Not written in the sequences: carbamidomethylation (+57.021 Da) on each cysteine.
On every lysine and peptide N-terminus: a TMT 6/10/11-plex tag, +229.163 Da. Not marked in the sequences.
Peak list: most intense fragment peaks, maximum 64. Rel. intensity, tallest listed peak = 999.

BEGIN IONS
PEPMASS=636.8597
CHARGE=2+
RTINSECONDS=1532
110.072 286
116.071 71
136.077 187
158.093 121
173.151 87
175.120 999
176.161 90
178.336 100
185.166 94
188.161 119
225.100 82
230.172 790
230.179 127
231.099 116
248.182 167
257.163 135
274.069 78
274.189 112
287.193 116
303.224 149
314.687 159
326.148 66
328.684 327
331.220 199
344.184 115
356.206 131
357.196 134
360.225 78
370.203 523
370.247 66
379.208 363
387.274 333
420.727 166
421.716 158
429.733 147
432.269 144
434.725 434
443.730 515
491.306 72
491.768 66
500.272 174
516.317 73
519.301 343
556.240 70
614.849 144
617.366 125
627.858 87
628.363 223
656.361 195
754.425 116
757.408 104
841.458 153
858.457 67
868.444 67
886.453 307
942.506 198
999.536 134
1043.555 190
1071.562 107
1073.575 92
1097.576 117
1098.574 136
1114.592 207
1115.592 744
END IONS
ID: TTSHTELVR
Confidence: very strong, 99%
PTMs: only the fixed ones
Chemical formula: C51[13C]4H94N15[15N]O18
Precursor error: +0.9 ppm
Share of listed intensity explained: 67%
Backbone bonds with an ion: 8 of 8
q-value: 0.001
Measured neutral mass: 1271.705 Da
Stretches of unproven order: none
Peaks accounted for:
mz,ion
175.120,y(1)+
230.172,whole tag
370.203,b(5)-H2O++
443.730,b(6)++
434.725,b(6)-H2O++
379.208,b(5)++
519.301,b(3)+
387.274,y(3)+
328.684,b(4)++
886.453,b(6)+
110.072,H immonium
628.363,a(4)+
331.220,b(1)+
942.506,y(8)+
656.361,b(4)+
500.272,b(7)++
841.458,y(7)+
303.224,a(1)+
432.269,b(2)+
257.163,y(2)-NH3+
999.536,b(7)+
617.366,y(5)+
158.093,y(1)-NH3+
231.099,TE internal
754.425,y(6)+
344.184,TEL internal
274.189,y(2)+
757.408,b(5)+
627.858,precursor-H2O++
225.100,SH internal
516.317,y(4)+
491.306,a(3)+
858.457,a(6)+
868.444,b(6)-H2O+
370.247,y(3)-NH3+
326.148,TSH internal

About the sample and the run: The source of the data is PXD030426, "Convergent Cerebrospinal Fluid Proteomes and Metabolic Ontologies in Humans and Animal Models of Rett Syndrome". Species in the dataset: Homo sapiens and Rattus norvegicus. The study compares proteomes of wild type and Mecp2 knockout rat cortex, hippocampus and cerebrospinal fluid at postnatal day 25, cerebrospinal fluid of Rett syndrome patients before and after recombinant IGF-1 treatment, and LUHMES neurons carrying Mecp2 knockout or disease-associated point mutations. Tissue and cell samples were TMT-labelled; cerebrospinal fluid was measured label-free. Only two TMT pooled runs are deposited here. Proteins were subjected to digestion with trypsin. MS2 spectra: HCD, acquired on Orbitrap Fusion Lumos.